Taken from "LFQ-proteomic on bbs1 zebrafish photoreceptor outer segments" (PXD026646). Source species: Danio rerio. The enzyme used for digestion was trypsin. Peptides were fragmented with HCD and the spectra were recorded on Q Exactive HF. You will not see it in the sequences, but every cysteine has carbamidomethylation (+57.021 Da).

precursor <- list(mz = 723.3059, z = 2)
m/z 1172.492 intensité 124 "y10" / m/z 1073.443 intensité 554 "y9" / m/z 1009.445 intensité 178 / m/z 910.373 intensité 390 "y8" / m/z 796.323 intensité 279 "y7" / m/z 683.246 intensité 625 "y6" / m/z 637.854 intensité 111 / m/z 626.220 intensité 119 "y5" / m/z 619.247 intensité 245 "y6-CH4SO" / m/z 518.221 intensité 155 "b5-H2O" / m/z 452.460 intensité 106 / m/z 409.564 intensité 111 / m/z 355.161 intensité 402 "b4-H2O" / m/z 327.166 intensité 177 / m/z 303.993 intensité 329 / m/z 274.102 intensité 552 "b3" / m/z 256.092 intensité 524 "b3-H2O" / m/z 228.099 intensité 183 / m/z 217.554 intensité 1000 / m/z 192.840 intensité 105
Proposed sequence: DGTVYNIGN(deam)CM(ox)GK
Confidence in the match: 0.95
Other possibilities: none close
Mods: deamidation on N9 and oxidation on M11 | Formula: C58H92N16O23S2 | Calculated mass: 1444.5963 Da | Explained intensity: 63% | Cleavages seen: 6 of 12 | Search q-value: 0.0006 | Taxon: Danio rerio | Neutral mass: 1444.597 Da | Stretches of unproven order: D1-T3, N9-K13